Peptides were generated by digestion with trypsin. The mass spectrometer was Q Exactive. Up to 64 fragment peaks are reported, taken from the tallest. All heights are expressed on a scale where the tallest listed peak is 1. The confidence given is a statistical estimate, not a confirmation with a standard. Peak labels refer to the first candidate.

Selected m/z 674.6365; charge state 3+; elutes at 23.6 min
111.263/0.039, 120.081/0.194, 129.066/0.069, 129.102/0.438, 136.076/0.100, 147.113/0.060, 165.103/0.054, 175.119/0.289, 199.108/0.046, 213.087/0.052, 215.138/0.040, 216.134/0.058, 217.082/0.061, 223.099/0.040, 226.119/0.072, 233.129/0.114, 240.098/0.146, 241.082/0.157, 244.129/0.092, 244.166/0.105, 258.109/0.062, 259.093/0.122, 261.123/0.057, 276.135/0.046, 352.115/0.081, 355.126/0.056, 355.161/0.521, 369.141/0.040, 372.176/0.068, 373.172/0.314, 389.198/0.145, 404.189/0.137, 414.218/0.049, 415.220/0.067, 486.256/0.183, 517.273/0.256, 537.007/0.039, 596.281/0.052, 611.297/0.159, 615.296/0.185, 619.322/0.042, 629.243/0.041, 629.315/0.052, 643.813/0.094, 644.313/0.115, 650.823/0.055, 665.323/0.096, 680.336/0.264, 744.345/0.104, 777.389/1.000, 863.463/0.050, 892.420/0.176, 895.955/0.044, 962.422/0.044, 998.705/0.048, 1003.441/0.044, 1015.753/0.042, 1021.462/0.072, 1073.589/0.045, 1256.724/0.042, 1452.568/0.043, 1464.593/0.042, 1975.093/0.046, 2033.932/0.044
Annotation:
m/z 129.102: a_1
m/z 136.076: imm Y
m/z 175.119: y_1
m/z 213.087: int(DP)
m/z 216.134: a_2
m/z 217.082: int(SE)
m/z 226.119: b_2-H2O
m/z 233.129: int(PY-CO)
m/z 240.098: int(EQ-H2O)
m/z 241.082: int(EE-H2O)
m/z 244.129: b_2
m/z 258.109: int(EQ)
m/z 259.093: int(EE)
m/z 261.123: int(PY)
m/z 355.161: b_3-H2O
m/z 372.176: int(EIE)
m/z 373.172: b_3
m/z 389.198: y_6^2
m/z 404.189: y_3
m/z 486.256: b_4
m/z 517.273: y_4
m/z 615.296: b_5
m/z 680.336: y_5
m/z 744.345: b_6
m/z 777.389: y_6
m/z 892.420: y_7
m/z 1003.441: y_8-H2O
m/z 1021.462: y_8
Assignment: [Carbamidomethyl]-VSEIEEEQEDPYLNDR
Conf.: likely, 75%
Observed mass: 2020.888 Da